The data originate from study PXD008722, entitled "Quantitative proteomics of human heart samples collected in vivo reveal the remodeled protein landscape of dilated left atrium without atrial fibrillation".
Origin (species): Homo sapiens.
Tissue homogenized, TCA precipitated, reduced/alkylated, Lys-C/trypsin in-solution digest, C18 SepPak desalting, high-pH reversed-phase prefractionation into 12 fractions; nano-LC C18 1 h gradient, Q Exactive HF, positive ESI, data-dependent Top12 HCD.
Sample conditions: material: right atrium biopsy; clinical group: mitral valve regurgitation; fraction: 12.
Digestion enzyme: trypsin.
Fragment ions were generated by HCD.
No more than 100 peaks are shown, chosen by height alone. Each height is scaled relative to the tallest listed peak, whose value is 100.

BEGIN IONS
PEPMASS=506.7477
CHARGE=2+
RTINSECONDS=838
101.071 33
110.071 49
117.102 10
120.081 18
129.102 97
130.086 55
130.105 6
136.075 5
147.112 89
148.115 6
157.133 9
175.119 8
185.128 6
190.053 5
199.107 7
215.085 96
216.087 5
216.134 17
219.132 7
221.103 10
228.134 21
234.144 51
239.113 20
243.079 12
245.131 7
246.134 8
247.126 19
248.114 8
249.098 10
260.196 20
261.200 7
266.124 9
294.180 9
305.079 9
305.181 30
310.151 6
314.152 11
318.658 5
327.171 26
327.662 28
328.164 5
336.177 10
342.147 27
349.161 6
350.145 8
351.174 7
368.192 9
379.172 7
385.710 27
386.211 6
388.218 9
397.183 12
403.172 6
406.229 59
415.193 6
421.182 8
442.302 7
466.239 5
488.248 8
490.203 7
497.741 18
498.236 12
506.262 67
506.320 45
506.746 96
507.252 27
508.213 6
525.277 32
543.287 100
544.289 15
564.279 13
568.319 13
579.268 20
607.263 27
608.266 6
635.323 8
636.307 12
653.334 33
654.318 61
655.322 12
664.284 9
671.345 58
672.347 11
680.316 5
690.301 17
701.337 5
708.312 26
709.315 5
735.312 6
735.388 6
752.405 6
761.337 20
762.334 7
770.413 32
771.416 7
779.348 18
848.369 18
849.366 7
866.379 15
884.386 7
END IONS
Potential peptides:
* C[Pyro-carbamidomethyl]VVQHTASK [0.75]
* anything else [0.25]
Measured neutral mass: 1011.481 Da
Matched peaks: 101.071 imm Q; 110.071 imm H; 129.102 y1-H2O; 130.086 y1-NH3; 130.105 y1-H2O M+1; 147.112 y1; 148.115 y1 M+1; 215.085 a2; 216.087 a2 M+1; 216.134 y2-H2O; 221.103 internal HT-H2O; 228.134 internal VQ; 234.144 y2; 239.113 internal HT; 243.079 b2; 266.124 internal QH; 305.181 y3; 310.151 internal HTA; 314.152 a3; 327.171 y6-H2O^2; 327.662 y6-NH3^2; 328.164 y6-NH3^2 M+1; 336.177 y6^2; 342.147 b3; 385.710 y7^2; 386.211 y7^2 M+1; 388.218 y4-H2O; 397.183 internal HTAS; 406.229 y4; 466.239 internal VQHT; 497.741 precursor-H2O^2; 498.236 precursor-NH3^2; 506.746 precursor^2; 507.252 precursor^2 M+1; 525.277 y5-H2O; 543.287 y5; 544.289 y5 M+1; 579.268 a5; 607.263 b5; 608.266 b5 M+1; 653.334 y6-H2O; 654.318 y6-NH3; 655.322 y6-NH3 M+1; 671.345 y6; 672.347 y6 M+1; 680.316 a6; 690.301 b6-H2O; 708.312 b6; 709.315 b6 M+1; 752.405 y7-H2O; 761.337 b7-H2O; 762.334 b7-H2O M+1; 770.413 y7; 771.416 y7 M+1; 779.348 b7; 848.369 b8-H2O; 849.366 b8-H2O M+1; 866.379 b8